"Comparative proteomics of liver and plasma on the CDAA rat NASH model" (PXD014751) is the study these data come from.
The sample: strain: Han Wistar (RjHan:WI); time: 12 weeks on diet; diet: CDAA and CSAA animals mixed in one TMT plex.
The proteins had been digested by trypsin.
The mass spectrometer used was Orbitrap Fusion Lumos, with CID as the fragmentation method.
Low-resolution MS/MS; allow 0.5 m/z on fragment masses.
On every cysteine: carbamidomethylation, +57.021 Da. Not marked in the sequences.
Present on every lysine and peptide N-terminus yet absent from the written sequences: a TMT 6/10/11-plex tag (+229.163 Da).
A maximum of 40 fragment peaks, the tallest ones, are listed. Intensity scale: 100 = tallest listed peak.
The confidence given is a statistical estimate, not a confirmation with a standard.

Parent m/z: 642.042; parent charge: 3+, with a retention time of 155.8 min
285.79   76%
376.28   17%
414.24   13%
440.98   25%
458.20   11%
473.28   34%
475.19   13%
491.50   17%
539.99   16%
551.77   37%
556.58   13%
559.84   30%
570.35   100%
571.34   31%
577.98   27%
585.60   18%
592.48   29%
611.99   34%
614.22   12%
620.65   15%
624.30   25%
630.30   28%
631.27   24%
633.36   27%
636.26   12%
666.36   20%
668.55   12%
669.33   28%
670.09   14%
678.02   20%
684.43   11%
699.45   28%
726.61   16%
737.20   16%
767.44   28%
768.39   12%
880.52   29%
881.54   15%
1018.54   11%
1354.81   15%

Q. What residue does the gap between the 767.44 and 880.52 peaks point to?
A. Taking the difference yields 113.08, in agreement with leucine or isoleucine (L/I), residue mass 113.08.

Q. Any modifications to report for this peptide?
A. No.

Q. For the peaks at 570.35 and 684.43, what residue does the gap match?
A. The two peaks differ by 114.08; this matches asparagine (N), residue mass 114.04.

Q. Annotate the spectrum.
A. 376.28 y1 +K, 473.28 y2 +P, 570.35 y3 +P, 285.79 y3++, 684.43 y4 +N, 458.20 b2 +EV, 767.44 b5 +PIV, 880.52 b6 +I, 440.98 b6++, 491.50 b7++ +T, 592.48 b9++ +DS, 1354.81 b11 +GN, 678.02 b11++, 726.61 b12++ +P, 666.36 y4-H2O, 539.99 b8-H2O++, 611.99 b10-H2O++, 636.26 precursor-H2O+++, 571.34 y3 iso1, 768.39 b5 iso1, 881.54 b6 iso1

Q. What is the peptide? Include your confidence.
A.
1. EVPIVITDSGNPPK | 0.99

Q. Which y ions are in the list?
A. y1, y2, y3 and y4.